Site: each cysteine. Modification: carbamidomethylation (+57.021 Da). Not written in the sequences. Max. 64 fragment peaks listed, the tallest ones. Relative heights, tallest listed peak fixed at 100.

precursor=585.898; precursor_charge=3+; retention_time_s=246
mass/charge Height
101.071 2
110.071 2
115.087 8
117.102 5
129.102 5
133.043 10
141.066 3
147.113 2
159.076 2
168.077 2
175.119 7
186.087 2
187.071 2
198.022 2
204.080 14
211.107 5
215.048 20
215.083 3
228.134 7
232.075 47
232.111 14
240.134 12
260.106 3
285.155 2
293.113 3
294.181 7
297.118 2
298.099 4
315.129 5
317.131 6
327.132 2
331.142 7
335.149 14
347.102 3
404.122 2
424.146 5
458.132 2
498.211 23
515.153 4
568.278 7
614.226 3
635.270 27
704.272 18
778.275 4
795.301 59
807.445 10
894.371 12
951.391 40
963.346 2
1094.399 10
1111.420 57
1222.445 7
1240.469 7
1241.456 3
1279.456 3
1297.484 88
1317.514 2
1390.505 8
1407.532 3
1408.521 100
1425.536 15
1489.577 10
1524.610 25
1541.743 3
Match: ACVQGECGVCHYCR [firm]
Monoisotopic mass: 1754.6746 Da | Cleavages seen: 12 of 13 | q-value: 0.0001 | Observed mass: 1754.672 Da
Matched peaks: 1408.521 [y11-17]; 1297.484 [y10]; 795.301 [y5]; 1111.420 [y8]; 232.075 [b2]; 951.391 [y7]; 635.270 [y4]; 1524.610 [y12]; 498.211 [y3]; 704.272 [y11-18^2]; 1425.536 [y11]; 204.080 [a2]; 232.111 [int CV-28]; 335.149 [y2]; 894.371 [y6]; 133.043 [imm. C(cam)]; 1094.399 [y8-17]; 228.134 [int VQ]; 1222.445 [y9-18]; 331.142 [b3]; 1240.469 [y9]; 175.119 [y1]; 315.129 [int QGE]; 778.275 [y5-17]; 260.106 [int CV]; 1241.456 [b11-17]; 347.102 [int GEC]; 1407.532 [y11-18]; 186.087 [int QG]; 187.071 [int GE]; 297.118 [int QGE-18]; 285.155 [int VQG]; 159.076 [int GE-28]; 110.071 [imm. H]; 404.122 [int GECG]; 101.071 [imm. Q]; 168.077 [y2^2]

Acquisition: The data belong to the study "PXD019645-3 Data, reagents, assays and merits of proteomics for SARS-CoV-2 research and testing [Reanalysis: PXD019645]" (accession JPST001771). Sample conditions: material: cells. The peptides result from digestion with trypsin. These spectra were measured on Orbitrap Fusion Lumos.